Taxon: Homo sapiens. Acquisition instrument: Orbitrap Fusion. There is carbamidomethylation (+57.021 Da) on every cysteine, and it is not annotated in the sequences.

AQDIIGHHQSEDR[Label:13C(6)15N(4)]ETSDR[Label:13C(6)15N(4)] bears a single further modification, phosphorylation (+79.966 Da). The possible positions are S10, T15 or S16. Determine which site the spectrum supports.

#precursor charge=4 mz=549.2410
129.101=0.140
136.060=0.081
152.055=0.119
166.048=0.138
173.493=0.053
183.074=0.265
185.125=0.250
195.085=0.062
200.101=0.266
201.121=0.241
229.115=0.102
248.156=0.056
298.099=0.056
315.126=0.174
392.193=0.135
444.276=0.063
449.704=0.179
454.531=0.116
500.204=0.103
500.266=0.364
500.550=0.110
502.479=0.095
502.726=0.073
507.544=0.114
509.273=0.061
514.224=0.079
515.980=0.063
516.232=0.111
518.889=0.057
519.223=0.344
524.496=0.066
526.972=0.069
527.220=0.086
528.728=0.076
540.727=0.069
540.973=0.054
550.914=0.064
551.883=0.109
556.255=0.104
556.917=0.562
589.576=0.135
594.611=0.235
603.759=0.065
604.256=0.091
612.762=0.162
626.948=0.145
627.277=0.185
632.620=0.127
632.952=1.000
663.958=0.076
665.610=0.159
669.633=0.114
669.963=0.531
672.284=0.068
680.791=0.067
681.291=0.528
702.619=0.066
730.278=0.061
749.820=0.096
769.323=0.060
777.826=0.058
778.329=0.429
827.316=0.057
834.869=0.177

Localized to S10: AQDIIGHHQS[Phospho]EDR[Label:13C(6)15N(4)]ETSDR[Label:13C(6)15N(4)]. The fragment evidence, y6++ at 392.193, y7++ at 449.704 and y8++ at 514.224, agrees with S10 but not with T15. Compatible with y6++ at 392.193, y7++ at 449.704 and y8++ at 514.224: S10. Not compatible: S16.

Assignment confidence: very high, 99%
Interpreted peaks: 681.291 = y11-H3PO4++; 778.329 = y13-H3PO4++; 200.101 = b2; 183.074 = b2-NH3; 185.125 = y1; 627.277 = y15+++; 449.704 = y7++; 834.869 = y14-H3PO4++; 315.126 = b3; 612.762 = y10-H3PO4++; 665.610 = y16+++; 392.193 = y6++; 589.576 = y14+++; 551.883 = y13+++; 749.820 = y12-H3PO4++; 514.224 = y8++; 730.278 = y11++; 827.316 = y13++; 298.099 = b3-NH3